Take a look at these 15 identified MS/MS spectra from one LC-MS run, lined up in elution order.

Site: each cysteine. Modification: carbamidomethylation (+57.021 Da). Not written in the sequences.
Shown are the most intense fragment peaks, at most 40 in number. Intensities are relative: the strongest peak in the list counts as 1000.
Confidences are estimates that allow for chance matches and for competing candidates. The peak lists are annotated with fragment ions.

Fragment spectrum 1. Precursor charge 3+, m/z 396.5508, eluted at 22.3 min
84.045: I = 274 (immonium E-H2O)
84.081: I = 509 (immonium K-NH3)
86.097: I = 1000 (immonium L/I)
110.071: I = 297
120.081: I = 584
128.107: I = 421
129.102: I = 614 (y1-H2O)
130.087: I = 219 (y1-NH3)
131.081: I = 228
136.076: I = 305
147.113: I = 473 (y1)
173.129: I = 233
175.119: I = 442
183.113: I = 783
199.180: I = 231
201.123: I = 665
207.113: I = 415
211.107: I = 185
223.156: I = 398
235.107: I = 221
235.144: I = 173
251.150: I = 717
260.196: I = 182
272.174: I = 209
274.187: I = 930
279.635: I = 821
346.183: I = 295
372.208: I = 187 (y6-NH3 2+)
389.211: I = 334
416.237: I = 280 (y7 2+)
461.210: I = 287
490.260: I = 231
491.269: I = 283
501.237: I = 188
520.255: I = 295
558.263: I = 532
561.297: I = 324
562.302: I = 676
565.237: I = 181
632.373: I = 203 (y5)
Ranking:
* QEVAQDTLRK, 0.90
Precursor mass error: -0.0 ppm; Backbone bonds with an ion: 3 of 9; Measured neutral mass: 1186.631 Da; Residues the ladder does not order: Q1-V3, A4-Q5, D6-R9

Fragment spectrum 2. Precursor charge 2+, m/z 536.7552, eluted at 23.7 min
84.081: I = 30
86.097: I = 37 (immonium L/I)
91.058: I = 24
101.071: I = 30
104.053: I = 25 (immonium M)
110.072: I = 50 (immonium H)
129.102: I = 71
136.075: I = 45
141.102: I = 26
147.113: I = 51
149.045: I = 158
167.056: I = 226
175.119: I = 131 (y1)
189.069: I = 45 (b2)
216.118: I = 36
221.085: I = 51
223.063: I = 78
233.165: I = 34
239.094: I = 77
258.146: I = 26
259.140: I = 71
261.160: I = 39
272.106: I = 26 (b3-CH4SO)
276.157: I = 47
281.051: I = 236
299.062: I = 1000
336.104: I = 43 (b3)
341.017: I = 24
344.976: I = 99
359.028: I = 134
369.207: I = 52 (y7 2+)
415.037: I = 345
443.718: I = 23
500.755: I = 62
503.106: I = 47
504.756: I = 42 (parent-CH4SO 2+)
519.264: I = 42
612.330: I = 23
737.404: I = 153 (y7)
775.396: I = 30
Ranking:
* MGM(+15.99)PSGLAHR, 0.85
* M(+15.99)GMPSGLAHR, 0.05
Precursor mass error: +0.4 ppm; Backbone bonds with an ion: 3 of 9; Measured neutral mass: 1071.496 Da; Residues the ladder does not order: M1-G2, P4-H9

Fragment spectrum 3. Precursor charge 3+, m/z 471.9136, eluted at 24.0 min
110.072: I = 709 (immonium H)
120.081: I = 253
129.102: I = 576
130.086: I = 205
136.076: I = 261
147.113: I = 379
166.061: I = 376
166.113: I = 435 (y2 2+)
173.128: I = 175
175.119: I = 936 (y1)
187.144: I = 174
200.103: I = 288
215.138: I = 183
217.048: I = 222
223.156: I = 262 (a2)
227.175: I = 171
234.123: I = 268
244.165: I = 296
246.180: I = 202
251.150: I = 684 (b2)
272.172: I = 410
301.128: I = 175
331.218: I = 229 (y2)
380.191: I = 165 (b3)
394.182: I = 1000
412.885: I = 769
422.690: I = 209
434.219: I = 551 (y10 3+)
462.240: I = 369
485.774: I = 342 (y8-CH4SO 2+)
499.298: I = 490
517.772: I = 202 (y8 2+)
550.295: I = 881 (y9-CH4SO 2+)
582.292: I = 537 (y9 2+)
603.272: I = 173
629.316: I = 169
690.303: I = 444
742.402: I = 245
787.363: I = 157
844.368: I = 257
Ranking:
* LHELTVM(+15.99)QDRR, 0.90
Precursor mass error: -0.3 ppm; Backbone bonds with an ion: 5 of 10; Measured neutral mass: 1412.719 Da; Residues the ladder does not order: L4-D9

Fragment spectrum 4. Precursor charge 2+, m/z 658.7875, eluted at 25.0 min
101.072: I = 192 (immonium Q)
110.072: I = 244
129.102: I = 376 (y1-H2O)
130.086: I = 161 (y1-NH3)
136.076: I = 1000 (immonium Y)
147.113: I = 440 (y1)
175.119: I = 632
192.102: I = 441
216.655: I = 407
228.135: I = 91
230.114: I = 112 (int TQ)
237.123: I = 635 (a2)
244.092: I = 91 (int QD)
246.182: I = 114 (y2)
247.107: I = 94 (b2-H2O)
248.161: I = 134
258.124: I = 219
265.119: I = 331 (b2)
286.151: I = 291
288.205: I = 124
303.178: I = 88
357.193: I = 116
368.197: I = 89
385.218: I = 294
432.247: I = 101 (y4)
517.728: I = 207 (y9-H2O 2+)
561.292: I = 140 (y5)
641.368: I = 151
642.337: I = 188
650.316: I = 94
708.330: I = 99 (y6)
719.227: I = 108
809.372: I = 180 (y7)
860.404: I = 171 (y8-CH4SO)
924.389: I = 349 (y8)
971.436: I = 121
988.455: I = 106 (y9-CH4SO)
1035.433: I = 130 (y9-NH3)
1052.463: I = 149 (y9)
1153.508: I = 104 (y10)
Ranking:
* YTQDTM(+15.99)EDAVK, 0.99
Precursor mass error: +0.2 ppm; Backbone bonds with an ion: 9 of 10; Measured neutral mass: 1315.560 Da; Residues the ladder does not order: D8-A9

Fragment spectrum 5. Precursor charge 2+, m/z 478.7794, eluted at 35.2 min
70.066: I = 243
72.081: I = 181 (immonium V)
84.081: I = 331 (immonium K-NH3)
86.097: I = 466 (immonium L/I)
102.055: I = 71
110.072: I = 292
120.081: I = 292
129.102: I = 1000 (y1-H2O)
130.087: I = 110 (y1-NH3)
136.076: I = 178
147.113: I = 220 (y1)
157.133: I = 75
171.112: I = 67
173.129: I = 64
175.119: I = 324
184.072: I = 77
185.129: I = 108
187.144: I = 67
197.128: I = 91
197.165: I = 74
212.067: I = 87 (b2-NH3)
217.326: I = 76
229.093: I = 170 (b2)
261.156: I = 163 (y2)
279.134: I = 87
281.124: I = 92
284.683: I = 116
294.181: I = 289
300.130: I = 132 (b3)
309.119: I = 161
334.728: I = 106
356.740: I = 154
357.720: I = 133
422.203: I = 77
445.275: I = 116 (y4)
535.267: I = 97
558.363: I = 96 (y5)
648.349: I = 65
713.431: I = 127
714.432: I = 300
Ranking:
* NNAVIAINK, 0.99
Precursor mass error: -0.9 ppm; Backbone bonds with an ion: 6 of 8; Measured neutral mass: 955.544 Da; Residues the ladder does not order: A6-I7

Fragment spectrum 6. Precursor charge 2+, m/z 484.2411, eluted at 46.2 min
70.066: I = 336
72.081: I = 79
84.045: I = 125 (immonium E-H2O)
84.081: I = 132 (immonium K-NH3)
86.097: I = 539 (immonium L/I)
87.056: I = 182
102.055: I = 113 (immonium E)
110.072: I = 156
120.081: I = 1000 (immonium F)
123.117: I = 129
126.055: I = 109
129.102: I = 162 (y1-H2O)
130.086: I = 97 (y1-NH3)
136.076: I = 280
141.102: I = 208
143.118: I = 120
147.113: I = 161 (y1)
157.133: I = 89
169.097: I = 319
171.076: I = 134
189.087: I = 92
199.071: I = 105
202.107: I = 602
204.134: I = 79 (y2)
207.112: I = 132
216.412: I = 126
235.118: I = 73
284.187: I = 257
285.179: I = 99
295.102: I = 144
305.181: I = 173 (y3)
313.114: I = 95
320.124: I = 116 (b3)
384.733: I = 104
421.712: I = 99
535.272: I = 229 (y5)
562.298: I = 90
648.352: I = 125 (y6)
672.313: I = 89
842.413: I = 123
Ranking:
* DGFLTETGK, 0.99
Precursor mass error: +1.9 ppm; Backbone bonds with an ion: 5 of 8; Measured neutral mass: 966.468 Da; Residues the ladder does not order: D1-F3, T5-E6

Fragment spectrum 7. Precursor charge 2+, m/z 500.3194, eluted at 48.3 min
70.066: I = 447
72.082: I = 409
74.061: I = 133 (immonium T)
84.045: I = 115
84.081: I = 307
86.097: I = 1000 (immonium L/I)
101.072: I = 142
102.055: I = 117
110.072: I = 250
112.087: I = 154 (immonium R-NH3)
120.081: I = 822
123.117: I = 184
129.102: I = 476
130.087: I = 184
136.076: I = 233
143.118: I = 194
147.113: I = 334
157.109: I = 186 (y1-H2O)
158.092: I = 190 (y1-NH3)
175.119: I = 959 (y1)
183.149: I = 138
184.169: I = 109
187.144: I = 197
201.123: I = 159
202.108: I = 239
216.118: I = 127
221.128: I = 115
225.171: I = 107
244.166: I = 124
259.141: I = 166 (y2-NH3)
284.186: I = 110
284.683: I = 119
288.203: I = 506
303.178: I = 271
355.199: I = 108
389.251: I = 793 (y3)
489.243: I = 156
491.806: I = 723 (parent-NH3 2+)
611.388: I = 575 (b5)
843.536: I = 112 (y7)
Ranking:
* RILIDLTR, 0.90
Precursor mass error: +0.6 ppm; Backbone bonds with an ion: 3 of 7; Measured neutral mass: 998.624 Da; Residues the ladder does not order: I2-D5, L6-T7

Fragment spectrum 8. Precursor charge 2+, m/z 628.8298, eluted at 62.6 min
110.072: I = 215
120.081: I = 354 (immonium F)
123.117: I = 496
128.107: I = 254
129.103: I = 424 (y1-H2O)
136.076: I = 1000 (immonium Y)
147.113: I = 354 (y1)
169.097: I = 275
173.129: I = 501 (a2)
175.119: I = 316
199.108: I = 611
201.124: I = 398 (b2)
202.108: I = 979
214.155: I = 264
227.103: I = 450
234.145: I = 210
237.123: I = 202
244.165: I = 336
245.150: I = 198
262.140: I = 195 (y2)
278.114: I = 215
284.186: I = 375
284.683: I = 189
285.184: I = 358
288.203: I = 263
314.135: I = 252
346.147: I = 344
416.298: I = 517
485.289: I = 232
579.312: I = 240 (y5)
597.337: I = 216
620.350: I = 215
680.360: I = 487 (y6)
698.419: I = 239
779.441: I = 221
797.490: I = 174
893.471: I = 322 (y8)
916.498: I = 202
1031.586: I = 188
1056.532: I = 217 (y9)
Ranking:
* VTYNVTGFIDK, 0.99
Precursor mass error: +0.2 ppm; Backbone bonds with an ion: 6 of 10; Measured neutral mass: 1255.645 Da; Residues the ladder does not order: V1-T2, N4-V5, G7-I9

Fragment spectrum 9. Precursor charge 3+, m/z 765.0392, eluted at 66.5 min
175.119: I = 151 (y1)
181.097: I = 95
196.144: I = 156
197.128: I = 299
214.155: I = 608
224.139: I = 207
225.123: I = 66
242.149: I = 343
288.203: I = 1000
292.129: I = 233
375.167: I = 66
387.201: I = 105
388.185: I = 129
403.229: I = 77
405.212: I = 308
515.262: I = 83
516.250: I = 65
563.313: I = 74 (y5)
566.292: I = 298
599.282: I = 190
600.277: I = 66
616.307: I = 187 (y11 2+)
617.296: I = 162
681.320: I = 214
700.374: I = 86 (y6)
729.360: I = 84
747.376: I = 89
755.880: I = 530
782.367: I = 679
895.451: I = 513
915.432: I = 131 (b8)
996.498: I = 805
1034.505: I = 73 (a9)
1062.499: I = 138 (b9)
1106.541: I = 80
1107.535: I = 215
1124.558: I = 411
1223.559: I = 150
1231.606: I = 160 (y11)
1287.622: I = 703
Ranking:
* LRDGETGWFPESFAHSITSR, 0.90
Precursor mass error: +1.5 ppm; Backbone bonds with an ion: 5 of 19; Measured neutral mass: 2292.096 Da; Residues the ladder does not order: L1-W8, P10-A14, S16-S19
Apparently also in the isolation window: QLYQTLTDYDIR, charge 2, m/z 764.89; its peaks: 242.149 -> b2, 288.203 -> y2, 403.229 -> y3, 405.212 -> b3, 566.292 -> y4, 681.320 -> y5, 782.367 -> y6, 895.451 -> y7, 996.498 -> y8, 1124.558 -> y9, 1287.622 -> y10

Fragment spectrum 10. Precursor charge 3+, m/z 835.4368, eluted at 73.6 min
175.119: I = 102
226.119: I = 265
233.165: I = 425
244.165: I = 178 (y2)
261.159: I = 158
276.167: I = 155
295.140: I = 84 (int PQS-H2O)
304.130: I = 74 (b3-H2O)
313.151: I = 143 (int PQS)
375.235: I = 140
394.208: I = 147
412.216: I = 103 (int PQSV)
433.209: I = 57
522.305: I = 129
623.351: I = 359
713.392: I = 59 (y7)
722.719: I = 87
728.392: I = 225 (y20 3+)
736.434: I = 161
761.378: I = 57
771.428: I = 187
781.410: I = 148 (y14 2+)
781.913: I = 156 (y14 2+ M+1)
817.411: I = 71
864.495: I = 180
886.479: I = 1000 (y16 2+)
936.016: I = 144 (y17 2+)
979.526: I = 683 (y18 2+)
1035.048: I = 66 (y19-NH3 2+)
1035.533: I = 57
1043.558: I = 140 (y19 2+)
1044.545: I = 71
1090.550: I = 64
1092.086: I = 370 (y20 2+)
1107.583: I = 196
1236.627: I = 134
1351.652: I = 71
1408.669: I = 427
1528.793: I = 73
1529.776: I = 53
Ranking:
* ASYPQSVPIPFRGDYIGLQGNPK, 0.90
Precursor mass error: +1.0 ppm; Backbone bonds with an ion: 8 of 22; Measured neutral mass: 2503.289 Da; Residues the ladder does not order: A1-Y3, P8-I9, P10-I16, G17-N21, P22-K23

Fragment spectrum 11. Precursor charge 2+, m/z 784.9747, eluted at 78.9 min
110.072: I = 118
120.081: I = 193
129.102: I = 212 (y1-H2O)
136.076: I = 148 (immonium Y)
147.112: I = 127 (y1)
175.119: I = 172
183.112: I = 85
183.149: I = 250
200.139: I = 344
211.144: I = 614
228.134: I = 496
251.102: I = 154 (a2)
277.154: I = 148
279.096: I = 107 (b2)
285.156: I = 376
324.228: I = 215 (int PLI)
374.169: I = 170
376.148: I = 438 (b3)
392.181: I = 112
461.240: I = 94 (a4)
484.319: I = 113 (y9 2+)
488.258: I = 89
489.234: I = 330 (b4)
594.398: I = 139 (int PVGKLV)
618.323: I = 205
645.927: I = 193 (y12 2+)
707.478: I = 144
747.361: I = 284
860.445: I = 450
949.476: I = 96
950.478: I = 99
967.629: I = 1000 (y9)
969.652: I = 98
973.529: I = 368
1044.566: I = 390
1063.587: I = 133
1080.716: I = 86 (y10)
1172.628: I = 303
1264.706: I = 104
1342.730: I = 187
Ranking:
* DYPLIPVGKLVLNK, 0.90
Precursor mass error: +0.7 ppm; Backbone bonds with an ion: 5 of 13; Measured neutral mass: 1567.935 Da; Residues the ladder does not order: D1-Y2, P6-N13
Apparently also in the isolation window: NLGLQALLESEQVR, charge 2, m/z 785.43; its peaks: 175.119 -> y1, 228.134 -> b2, 285.156 -> b3, 618.323 -> y5, 747.361 -> y6, 860.445 -> y7, 973.529 -> y8, 1044.566 -> y9, 1172.628 -> y10, 1342.730 -> y12

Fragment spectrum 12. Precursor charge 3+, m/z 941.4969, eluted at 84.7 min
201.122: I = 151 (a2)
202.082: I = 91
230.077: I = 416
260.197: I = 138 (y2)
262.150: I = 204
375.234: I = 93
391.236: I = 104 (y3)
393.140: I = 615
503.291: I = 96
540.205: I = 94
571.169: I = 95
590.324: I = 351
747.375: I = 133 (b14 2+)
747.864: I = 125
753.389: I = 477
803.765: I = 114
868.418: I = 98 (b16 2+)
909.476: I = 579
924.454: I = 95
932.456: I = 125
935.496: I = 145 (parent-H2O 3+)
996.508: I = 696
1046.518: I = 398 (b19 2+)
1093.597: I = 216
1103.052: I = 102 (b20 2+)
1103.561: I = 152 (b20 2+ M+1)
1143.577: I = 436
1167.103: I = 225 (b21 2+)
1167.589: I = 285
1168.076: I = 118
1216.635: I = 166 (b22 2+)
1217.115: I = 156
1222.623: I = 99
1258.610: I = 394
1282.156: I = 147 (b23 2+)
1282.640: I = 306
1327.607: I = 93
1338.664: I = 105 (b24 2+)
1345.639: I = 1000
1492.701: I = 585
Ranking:
* EVADEVTRPRPAGDELLQDIQVMLK, 0.90
Precursor mass error: +1.6 ppm; Backbone bonds with an ion: 8 of 24; Measured neutral mass: 2821.469 Da; Residues the ladder does not order: E1-D14, E15-L16, L17-D19

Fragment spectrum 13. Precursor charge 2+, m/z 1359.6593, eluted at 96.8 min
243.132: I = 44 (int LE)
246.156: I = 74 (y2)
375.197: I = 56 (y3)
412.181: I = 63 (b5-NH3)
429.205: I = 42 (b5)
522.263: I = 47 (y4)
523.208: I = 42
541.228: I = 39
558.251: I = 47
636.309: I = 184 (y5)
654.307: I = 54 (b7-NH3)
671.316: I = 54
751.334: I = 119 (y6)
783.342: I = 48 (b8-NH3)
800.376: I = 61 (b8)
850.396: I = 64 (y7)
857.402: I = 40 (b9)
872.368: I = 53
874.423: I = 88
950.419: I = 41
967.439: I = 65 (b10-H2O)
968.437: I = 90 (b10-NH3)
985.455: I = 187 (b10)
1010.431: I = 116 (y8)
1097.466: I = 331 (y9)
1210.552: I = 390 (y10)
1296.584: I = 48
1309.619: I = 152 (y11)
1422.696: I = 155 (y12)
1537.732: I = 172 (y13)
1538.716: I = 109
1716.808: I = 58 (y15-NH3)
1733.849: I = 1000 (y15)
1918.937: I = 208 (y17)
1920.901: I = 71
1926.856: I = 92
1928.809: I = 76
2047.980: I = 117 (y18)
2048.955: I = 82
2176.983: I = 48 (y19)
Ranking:
* ISNGGLEEGQPVDLVLSCVDNFEAR, 0.99
Precursor mass error: +2.7 ppm; Backbone bonds with an ion: 18 of 24; Measured neutral mass: 2717.304 Da; Residues the ladder does not order: I1-G5, P11-V12, A24-R25

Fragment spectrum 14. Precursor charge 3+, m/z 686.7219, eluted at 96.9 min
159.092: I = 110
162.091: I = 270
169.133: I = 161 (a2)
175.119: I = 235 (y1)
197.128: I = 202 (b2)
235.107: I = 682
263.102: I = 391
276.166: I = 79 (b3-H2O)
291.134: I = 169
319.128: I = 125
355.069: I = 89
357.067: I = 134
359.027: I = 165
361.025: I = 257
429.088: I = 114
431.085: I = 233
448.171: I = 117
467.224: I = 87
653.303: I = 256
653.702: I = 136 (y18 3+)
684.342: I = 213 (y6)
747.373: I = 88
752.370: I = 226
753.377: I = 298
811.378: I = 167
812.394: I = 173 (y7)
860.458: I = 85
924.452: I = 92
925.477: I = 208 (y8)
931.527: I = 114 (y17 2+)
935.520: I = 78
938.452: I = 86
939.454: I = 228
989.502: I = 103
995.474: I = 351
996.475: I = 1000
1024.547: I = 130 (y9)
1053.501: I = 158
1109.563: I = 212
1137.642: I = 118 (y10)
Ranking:
* VPPAIAQMLLVLQGVHESR, 0.90
Precursor mass error: -0.8 ppm; Backbone bonds with an ion: 8 of 18; Measured neutral mass: 2057.144 Da; Residues the ladder does not order: P3-L9, G14-S18
Apparently also in the isolation window: DFIGWVWYER, charge 2, m/z 685.83; its peaks: 263.102 -> b2, 467.224 -> y3, 653.303 -> y4, 752.370 -> y5, 938.452 -> y6, 995.474 -> y7

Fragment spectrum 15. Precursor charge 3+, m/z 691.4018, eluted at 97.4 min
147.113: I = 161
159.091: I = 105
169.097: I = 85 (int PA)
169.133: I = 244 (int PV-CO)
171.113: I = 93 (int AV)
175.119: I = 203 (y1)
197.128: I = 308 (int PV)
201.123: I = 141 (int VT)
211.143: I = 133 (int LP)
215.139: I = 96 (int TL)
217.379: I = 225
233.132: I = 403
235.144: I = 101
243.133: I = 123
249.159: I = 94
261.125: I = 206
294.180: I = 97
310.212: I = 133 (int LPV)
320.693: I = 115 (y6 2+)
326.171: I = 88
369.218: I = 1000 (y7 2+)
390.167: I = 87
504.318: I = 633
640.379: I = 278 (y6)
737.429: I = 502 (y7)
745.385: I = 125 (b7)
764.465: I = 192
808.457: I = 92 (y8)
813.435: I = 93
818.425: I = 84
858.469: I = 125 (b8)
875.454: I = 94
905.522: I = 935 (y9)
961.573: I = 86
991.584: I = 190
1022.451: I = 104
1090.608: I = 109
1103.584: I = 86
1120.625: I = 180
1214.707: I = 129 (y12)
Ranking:
* MSTLLQALPVLPAPPAVTPR, 0.90
Precursor mass error: -1.3 ppm; Backbone bonds with an ion: 7 of 19; Measured neutral mass: 2071.184 Da; Residues the ladder does not order: M1-A7, P9-L11, P15-P19

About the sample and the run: The sample is from Mus musculus. Experimental condition: strain: C57BL/6; material: jejunum enterocytes. Protease: trypsin. Fragmentation method: HCD.